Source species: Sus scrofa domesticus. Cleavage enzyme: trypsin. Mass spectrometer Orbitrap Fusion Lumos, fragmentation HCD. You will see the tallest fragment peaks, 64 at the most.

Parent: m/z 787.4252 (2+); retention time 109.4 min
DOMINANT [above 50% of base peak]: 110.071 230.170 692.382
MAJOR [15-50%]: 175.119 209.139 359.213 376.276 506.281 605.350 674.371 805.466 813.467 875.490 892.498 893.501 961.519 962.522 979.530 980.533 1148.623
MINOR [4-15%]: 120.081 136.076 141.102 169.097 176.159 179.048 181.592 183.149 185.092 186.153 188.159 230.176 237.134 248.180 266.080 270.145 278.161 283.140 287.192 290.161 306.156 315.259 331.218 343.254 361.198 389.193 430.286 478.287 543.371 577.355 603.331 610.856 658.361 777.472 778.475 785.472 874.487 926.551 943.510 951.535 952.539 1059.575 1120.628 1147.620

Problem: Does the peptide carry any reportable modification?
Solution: Yep: a TMT 6/10/11-plex tag on the N-terminus.

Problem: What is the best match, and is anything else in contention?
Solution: (+229.16)-EFVSISSPAHVAT
Confidence in the match: very high, 99%
Lower-ranked matches: nothing close

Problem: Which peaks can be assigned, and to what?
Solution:
  110.071 imm(H)
  120.081 imm(F)
  141.102 PA-28 internal
  169.097 PA internal
  185.092 SP internal
  209.139 HV-28 internal
  230.170 cleaved tag
  237.134 HV internal
  306.156 PAH internal
  331.218 a1
  359.213 b1
  478.287 a2
  506.281 b2
  577.355 a3
  605.350 b3
  674.371 b4-18
  692.382 b4
  777.472 a5
  805.466 b5
  874.487 b6-18
  892.498 b6
  893.501 b6 isotope
  951.535 a7
  961.519 b7-18
  979.530 b7
  1147.620 b9

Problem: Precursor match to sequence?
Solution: Compared with the calculated m/z (787.4248), the error amounts to +0.5 ppm.

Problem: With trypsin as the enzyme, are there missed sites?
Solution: No.

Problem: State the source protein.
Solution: E3 ubiquitin-protein ligase CBL (CBL, A0A0B8RW12), residues 902 to 914.